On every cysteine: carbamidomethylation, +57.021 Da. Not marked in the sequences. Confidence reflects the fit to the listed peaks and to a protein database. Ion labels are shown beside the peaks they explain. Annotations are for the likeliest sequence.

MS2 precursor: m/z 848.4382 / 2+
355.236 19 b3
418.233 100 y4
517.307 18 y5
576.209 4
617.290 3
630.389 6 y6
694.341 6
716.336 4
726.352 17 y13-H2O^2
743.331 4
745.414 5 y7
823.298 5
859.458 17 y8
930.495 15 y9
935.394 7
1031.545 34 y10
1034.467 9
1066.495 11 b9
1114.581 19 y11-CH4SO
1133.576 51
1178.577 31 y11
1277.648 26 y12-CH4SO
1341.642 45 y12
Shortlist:
1. ILQYM[Oxidation]TANDIVPSSK (very strong)
Modified residues: oxidation on M5
Formula: C74H122N18O25S
Theoretical neutral mass: 1694.8549 Da
Matched intensity: 80%
Cleavages seen: 9 of 14
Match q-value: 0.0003
Precursor neutral mass: 1694.862 Da

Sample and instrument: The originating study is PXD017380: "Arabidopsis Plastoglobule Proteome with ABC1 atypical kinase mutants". organism=Arabidopsis thaliana. Sample conditions: strain: Col-0; time: 2.5 weeks growth; medium: soil, 16 hour photoperiod. Proteins were proteolysed with trypsin. Source instrument: Q Exactive.